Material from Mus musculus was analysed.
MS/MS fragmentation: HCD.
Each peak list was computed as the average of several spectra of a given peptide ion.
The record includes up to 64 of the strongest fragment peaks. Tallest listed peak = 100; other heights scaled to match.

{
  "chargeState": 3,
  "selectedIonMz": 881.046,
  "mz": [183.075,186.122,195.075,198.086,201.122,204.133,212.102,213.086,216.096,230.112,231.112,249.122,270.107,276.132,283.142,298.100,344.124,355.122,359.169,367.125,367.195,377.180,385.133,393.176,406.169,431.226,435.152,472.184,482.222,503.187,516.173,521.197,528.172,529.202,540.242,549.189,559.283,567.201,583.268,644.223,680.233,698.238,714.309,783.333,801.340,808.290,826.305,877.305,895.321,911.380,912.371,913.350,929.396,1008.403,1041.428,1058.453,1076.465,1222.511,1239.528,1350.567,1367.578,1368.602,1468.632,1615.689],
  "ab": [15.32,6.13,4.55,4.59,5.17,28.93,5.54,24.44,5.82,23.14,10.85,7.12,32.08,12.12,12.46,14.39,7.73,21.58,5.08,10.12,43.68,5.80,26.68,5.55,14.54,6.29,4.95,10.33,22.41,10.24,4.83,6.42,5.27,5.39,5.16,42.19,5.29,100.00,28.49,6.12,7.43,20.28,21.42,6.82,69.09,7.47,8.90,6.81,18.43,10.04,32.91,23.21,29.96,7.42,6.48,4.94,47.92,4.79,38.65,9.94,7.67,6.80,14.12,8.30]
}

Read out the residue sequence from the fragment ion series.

The neutral mass calculated from the precursor m/z 881.046 and charge 3+ is 2640.116 Da.

We read the y series from the C-terminus, starting from water plus a proton (19.018):
y2 204.133: +185.115 = perhaps G + K (order unknown)
y3 367.195: +163.062 = Y
y4 482.222: +115.027 = D
y5 583.268: +101.046 = T
y6 714.309: +131.041 = M
y7 801.340: +87.031 = S
y8 929.396: +128.056 = Q
y9 1076.465: +147.069 = F
y10 1239.528: +163.063 = Y
y11 1367.578: +128.050 = Q
y12 1468.632: +101.054 = T
y13 1615.689: +147.057 = F
Final y -> MH+: 1025.43 = residues left unassigned

From the N-terminus, the b series, with one proton (1.007) as its origin:
b? 183.075: +182.068 = residues left unassigned
b? 298.100: +115.025 = D
b? 355.122: +57.022 = G
b? 567.201: +212.079 = perhaps D + P (order unknown)
b? 698.238: +131.037 = M
b? 826.305: +128.067 = Q

The complement of y 1615.689 lies 200.14 from b 826.305: residues left unassigned

Reading, N- to C-terminus: [182.068]DG[212.079]MQ[200.14]FTQYFQSMTDY[185.115] (unresolved stretches are given as masses).

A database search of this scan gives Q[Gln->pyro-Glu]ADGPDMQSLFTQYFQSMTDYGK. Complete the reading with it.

Q[Gln->pyro-Glu]A accounts for the 182.068 gap (calc. 182.069).
PD accounts for the 212.079 gap (calc. 212.080).
SL accounts for the 200.14 gap (calc. 200.116).
GK accounts for the 185.115 gap (calc. 185.116).
Its calculated mass is 2640.115 Da, and the precursor gives 2640.116.

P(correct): 99%
What each peak is: b2 (183.075), y2-H2O (186.122), int. QS-H2O (198.086), int. SL (201.122), y2 (204.133), int. TQ-H2O (212.102), int. PD (213.086), int. QS (216.096), int. TQ (230.112), int. FT-H2O (231.112), int. FT (249.122), a3 (270.107), int. FQ (276.132), b3 (298.100), int. PDM (344.124), b4 (355.122), int. FTQ-H2O (359.169), y3 (367.195), int. FTQ (377.180), int. DGPD (385.133), int. TQY (393.176), b5-NH3 (435.152), int. PDMQ (472.184), y4 (482.222), int. FTQY (540.242), b6-H2O (549.189), b6 (567.201), y5 (583.268), b7-H2O (680.233), b7 (698.238), y6 (714.309), y7-H2O (783.333), y7 (801.340), b8-H2O (808.290), b8 (826.305), b9-H2O (895.321), y8-H2O (911.380), y8-NH3 (912.371), y8 (929.396), b10-H2O (1008.403), y9-H2O (1058.453), y9 (1076.465), y10-NH3 (1222.511), y10 (1239.528), y11-NH3 (1350.567), y11 (1367.578), y11 M+1 (1368.602), y12 (1468.632), y13 (1615.689)